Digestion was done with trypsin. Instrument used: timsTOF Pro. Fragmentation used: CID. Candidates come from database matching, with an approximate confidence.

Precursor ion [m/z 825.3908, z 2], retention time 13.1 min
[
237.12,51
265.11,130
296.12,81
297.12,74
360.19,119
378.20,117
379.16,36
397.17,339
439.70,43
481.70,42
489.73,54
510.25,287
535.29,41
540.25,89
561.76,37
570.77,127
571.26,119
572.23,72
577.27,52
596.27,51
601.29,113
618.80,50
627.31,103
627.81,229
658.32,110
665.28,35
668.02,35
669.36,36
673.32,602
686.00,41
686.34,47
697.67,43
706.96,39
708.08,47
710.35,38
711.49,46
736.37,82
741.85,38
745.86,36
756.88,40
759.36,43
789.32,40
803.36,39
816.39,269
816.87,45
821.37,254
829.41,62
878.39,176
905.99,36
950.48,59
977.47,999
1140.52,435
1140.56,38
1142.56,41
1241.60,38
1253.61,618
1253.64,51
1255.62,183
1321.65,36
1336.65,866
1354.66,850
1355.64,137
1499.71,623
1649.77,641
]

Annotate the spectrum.
y2 +YN at 296.12, y3 +T at 397.17, y4 +L at 510.25, y5 +Y at 673.32, y7 +GV at 829.41, b5 at 601.29, b6 +G at 658.32, b7 +Y at 821.37, b8 +G at 878.39, b8²⁺ at 439.70, b9 +V at 977.47, b10 +Y at 1140.52, b10²⁺ at 570.77, b11 +L at 1253.61, b11²⁺ at 627.31, b12 +T at 1354.66, b13²⁺ +Y at 759.36, y3-H2O at 379.16, b7-H2O at 803.36, b10-H2O²⁺ at 561.76, b11-NH3²⁺ at 618.80, b12-H2O at 1336.65, b13-H2O at 1499.71, p-H2O²⁺ at 816.39, p-NH3²⁺ at 816.87, p at 1649.77, int TY at 265.11, int YLT-H2O at 360.19, int YLT at 378.20

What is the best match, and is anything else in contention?
RTVDEGYGVYLTYN - near certain

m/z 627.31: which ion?
Peak at m/z 627.31, assigned b11²⁺: the first 11 residues (RTVDEGYGVYL), charge 2+.

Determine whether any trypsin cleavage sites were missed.
1: after R1.

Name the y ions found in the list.
y2, y3, y4, y5 and y7.

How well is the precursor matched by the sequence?
Against the calculated m/z of 825.3939, the error is -3.8 ppm.